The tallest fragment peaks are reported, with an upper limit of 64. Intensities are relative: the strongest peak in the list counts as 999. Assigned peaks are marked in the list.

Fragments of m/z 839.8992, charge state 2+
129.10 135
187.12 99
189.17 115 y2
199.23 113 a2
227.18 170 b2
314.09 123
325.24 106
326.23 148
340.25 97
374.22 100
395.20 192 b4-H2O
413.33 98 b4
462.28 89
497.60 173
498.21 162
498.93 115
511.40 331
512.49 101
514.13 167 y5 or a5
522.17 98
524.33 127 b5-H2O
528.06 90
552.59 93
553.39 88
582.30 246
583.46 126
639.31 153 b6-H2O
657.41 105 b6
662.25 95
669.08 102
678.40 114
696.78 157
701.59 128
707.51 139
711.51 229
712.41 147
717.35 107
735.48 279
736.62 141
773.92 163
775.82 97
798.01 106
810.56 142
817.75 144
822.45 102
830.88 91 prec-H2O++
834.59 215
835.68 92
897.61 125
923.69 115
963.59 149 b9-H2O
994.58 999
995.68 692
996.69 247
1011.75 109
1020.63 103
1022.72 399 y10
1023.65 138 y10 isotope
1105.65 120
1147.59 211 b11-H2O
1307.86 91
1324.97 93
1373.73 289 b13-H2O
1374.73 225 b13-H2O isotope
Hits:
  EPADEDPRAPSPEVAV [90%]
Mods: none; Formula: C71H111N19O28; Monoisotopic mass: 1677.7846 Da; Intensity explained: 26%; Cleavages seen: 4 of 15; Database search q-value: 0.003; Protein match: Transporter, major facilitator family protein (TGME49_320020, A0A125YJT1); Protein's organism: Toxoplasma gondii; Observed mass: 1677.784 Da

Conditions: Sample: Toxoplasma gondii. Enzyme: trypsin. Mass spectrometer: Orbitrap Eclipse. Low-resolution MS/MS; allow 0.5 m/z on fragment masses.